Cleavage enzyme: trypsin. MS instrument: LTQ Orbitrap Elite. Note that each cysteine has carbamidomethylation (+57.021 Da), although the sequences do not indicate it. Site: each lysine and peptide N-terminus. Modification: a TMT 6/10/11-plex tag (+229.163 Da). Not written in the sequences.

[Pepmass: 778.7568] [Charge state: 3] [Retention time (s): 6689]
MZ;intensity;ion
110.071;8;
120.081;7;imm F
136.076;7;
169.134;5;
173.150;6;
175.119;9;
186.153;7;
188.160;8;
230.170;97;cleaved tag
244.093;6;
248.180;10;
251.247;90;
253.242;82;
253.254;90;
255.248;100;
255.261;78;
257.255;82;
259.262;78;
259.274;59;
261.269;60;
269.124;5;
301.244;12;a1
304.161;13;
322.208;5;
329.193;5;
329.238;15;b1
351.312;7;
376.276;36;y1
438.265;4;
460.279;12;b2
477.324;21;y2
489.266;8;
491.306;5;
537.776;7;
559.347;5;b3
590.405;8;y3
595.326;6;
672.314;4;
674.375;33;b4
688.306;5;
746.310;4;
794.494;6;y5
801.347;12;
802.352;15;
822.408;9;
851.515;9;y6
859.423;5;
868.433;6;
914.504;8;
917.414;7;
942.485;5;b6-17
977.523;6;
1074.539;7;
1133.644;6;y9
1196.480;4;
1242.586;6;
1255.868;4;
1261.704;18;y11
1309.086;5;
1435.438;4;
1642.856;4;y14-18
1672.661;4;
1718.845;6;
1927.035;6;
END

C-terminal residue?
That is lysine (K).

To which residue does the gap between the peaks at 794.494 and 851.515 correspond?
gap=57.021; residue=glycine (G); residue mass=57.021

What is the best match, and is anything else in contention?
VMVDERNGAGPQGGFITK
Estimated probability: 0.99